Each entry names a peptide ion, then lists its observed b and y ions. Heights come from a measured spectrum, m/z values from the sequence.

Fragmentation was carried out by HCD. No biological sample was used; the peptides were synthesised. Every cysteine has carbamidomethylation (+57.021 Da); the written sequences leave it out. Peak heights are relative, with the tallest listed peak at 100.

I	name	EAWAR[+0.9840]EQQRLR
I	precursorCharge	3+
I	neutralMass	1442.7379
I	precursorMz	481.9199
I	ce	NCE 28
175.119[5] = y1
201.087[5] = b2
286.685[4] = y4++
288.203[2] = y2
350.714[11] = y5++
415.236[50] = y6++
493.778[43] = y7++
529.297[100] = y8++
622.336[60] = y9++
657.855[10] = y10++

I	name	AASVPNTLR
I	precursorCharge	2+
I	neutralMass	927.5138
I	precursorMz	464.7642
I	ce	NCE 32
143.081[10] = b2
175.119[4] = y1
230.114[12] = b3
300.677[14] = y5++
389.251[2] = y3
503.294[3] = y4
600.346[100] = y5
699.415[5] = y6
786.447[22] = y7
857.484[1] = y8

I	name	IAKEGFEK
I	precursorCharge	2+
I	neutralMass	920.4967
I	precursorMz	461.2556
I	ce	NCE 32
147.113[18] = y1
185.128[15] = b2
276.155[7] = y2
369.195[22] = y6++
404.714[33] = y7++
423.224[4] = y3
442.266[4] = b4
480.245[27] = y4
609.288[60] = y5
737.383[65] = y6
808.420[100] = y7

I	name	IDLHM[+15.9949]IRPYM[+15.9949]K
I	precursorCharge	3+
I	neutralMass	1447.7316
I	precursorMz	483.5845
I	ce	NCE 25
147.113[4] = y1
229.118[25] = b2
294.148[1] = y2
342.202[2] = b3
355.686[1] = y5++
370.194[2] = b6++
412.228[3] = y6++
448.245[2] = b7++
479.261[2] = b4
485.746[12] = y7++
554.276[50] = y8++
578.303[5] = b9++
610.818[66] = y9++
626.297[3] = b5
651.820[8] = b10++
668.331[100] = y10++
710.365[2] = y5
823.449[2] = y6
970.485[2] = y7

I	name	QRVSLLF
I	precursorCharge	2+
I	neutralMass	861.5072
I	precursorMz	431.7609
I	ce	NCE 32
166.086[67] = y1
236.137[2] = b4++
279.170[7] = y2
285.167[5] = b2
384.235[2] = b3
471.267[21] = b4
584.352[100] = b5
697.436[43] = b6

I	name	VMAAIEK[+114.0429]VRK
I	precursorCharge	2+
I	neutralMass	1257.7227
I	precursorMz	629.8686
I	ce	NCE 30
147.113[6] = y1
231.116[49] = b2
302.153[43] = b3
303.214[10] = y2
373.190[25] = b4
402.282[10] = y3
443.777[12] = y6++
479.296[28] = y7++
486.274[4] = b5
514.814[94] = y8++
556.816[5] = b9++
580.334[56] = y9++
644.420[18] = y4
773.463[73] = y5
857.455[4] = b7
886.547[54] = y6
957.584[53] = y7
1028.621[100] = y8
1112.625[4] = b9
1159.662[11] = y9

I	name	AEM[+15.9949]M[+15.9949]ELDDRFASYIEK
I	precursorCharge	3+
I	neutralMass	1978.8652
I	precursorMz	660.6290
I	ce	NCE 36
147.113[78] = y1
201.087[62] = b2
276.155[66] = y2
348.122[21] = b3
389.239[24] = y3
495.158[4] = b4
507.274[25] = y8++
552.303[9] = y4
562.223[2] = b9++
564.788[100] = y9++
622.301[32] = y10++
624.200[2] = b5
635.758[2] = b10++
639.335[17] = y5
678.843[48] = y11++
710.372[10] = y6
743.365[45] = y12++
816.882[24] = y13++
857.440[8] = y7
890.400[6] = y14++
1013.541[6] = y8
1128.568[6] = y9
1243.595[6] = y10
1356.679[2] = y11
1485.722[2] = y12

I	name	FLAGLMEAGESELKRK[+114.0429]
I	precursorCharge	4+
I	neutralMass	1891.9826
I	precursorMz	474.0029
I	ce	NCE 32
261.156[21] = y1
329.722[3] = y4++
332.197[4] = b3
389.218[26] = b4
394.243[3] = y5++
417.257[14] = y2
437.759[35] = y6++
502.302[74] = b5
521.272[2] = y13+++
530.791[96] = y8++
545.352[16] = y3
566.309[100] = y9++
630.831[54] = y10++
633.343[8] = b6
658.436[18] = y4
696.351[16] = y11++
752.893[2] = y12++
781.404[3] = y13++
787.478[13] = y5
874.510[23] = y6
1003.553[3] = y7
1060.575[7] = y8
1131.612[2] = y9